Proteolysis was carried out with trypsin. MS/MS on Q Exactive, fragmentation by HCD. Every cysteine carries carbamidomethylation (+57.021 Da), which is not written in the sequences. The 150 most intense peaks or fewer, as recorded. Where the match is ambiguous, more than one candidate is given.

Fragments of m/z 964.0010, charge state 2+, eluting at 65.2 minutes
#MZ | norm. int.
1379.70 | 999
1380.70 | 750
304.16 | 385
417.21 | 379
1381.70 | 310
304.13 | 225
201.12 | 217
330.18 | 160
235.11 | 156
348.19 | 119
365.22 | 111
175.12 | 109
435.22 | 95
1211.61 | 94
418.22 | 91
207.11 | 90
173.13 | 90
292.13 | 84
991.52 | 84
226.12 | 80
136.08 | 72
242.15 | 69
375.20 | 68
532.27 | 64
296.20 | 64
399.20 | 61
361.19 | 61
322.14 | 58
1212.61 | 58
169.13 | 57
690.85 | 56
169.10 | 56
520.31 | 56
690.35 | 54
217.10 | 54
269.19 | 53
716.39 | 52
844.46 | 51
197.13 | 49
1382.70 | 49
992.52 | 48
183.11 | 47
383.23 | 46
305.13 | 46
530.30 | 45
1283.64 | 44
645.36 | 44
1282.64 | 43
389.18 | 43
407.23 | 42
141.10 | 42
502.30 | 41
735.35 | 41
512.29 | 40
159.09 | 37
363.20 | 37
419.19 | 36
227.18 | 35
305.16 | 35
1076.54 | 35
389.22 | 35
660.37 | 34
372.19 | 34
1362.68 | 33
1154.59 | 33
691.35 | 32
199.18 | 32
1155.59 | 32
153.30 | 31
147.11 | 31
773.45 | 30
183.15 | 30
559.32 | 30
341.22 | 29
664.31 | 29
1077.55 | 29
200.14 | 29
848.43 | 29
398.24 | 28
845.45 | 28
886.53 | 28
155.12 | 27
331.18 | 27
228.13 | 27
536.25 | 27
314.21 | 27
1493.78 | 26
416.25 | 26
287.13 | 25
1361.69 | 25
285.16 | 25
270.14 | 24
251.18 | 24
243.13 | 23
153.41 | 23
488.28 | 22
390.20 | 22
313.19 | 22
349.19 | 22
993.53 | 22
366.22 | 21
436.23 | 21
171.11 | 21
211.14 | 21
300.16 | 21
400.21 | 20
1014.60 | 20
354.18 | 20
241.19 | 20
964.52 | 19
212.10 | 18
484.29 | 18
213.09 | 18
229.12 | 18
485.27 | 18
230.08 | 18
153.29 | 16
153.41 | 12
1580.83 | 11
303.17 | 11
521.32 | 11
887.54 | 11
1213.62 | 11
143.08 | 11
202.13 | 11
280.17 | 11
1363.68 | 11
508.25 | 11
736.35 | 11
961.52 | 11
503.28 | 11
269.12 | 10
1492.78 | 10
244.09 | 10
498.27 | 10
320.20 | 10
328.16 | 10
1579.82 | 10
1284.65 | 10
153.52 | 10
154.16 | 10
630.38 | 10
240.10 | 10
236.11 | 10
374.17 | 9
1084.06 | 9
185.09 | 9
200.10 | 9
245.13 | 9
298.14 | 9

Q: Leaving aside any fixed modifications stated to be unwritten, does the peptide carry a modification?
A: No reportable modification.

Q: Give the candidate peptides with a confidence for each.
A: LSFSIPAGYFQAILDER, probability 99%

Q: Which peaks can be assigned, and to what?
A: [(175.12, "y1"), (304.16, "y2"), (419.19, "y3"), (532.27, "y4"), (844.46, "y7"), (991.52, "y8"), (1154.59, "y9"), (1379.70, "y12"), (690.35, "y12^2"), (1492.78, "y13"), (1579.82, "y14"), (201.12, "b2"), (348.19, "b3"), (435.22, "b4"), (645.36, "b6"), (716.39, "b7"), (1211.61, "b11"), (1282.64, "b12"), (287.13, "y2-NH3"), (1361.69, "y12-H2O"), (1362.68, "y12-NH3"), (183.11, "b2-H2O"), (330.18, "b3-H2O"), (417.21, "b4-H2O"), (530.30, "b5-H2O"), (173.13, "a2"), (320.20, "a3"), (407.23, "a4"), (141.10, "int(PA-CO)"), (169.10, "int(PA)"), (183.15, "int(IP-CO)"), (199.18, "int(IL-CO)"), (200.10, "int(QA)"), (207.11, "int(SF-CO)"), (211.14, "int(IP)"), (217.10, "int(SF-H2O)"), (226.12, "int(PAG)"), (227.18, "int(IL)"), (229.12, "int(LD)"), (235.11, "int(SF)"), (292.13, "int(AGY)"), (304.13, "int(SFS-H2O)"), (313.19, "int(QAI)"), (322.14, "int(SFS)"), (389.18, "int(PAGY)"), (536.25, "int(PAGYF)"), (664.31, "int(PAGYFQ)"), (136.08, "immonium Y"), (202.13, "b2 iso1"), (236.11, "int(SF) iso1"), (305.13, "int(SFS-H2O) iso1"), (305.16, "y2 iso1"), (331.18, "b3-H2O iso1"), (349.19, "b3 iso1"), (418.22, "b4-H2O iso1"), (436.23, "b4 iso1"), (690.85, "y12^2 iso1"), (691.35, "y12^2 iso2"), (992.52, "y8 iso1"), (993.53, "y8 iso2"), (1155.59, "y9 iso1"), (1212.61, "b11 iso1"), (1213.62, "b11 iso2"), (1283.64, "b12 iso1"), (1284.65, "b12 iso2"), (1363.68, "y12-NH3 iso1"), (1380.70, "y12 iso1"), (1381.70, "y12 iso2"), (1382.70, "y12 iso3"), (1580.83, "y14 iso1")]

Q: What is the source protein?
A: Lipoprotein (VSAL_I2351, B6EJQ4), residues 156 to 172.

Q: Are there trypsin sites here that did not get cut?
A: Missed cleavages: none.

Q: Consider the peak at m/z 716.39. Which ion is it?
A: Peak m/z 716.39 -> b7: the first 7 residues (LSFSIPA), charge 1+.